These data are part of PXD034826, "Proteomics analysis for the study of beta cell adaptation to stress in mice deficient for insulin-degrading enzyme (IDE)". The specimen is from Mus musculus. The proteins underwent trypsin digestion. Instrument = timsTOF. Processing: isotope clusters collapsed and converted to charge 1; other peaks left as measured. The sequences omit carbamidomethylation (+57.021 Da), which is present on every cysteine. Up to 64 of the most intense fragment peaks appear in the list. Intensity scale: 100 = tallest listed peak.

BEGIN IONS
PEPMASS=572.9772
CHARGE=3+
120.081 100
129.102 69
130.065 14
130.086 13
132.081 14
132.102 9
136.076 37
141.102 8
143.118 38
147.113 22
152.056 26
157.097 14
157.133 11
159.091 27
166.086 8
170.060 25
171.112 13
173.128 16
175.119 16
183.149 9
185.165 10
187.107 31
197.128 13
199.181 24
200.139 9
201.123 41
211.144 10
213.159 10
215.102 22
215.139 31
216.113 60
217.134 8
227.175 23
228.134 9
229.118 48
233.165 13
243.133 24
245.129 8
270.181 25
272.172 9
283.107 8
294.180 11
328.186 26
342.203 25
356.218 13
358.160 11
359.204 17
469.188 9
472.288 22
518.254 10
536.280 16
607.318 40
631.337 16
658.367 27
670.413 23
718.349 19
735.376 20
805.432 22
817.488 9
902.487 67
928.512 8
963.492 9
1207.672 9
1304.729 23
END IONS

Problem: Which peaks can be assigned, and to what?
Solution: 147.11 = y1 +K, 294.18 = y2 +F, 536.28 = y4 +NQ, 607.32 = y5 +A, 735.38 = y6 +Q, 963.49 = y8 +DL, 157.10 = b2 +GV, 270.18 = b3 +L, 130.09 = y1-NH3, 718.35 = y6-NH3, 129.10 = a2, 356.22 = internal-LLE, 358.16 = internal-IED, 120.08 = Imm-F

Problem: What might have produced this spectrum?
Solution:
1. GVLLEIEDLQANQFK, probability 99%

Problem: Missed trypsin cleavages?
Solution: No.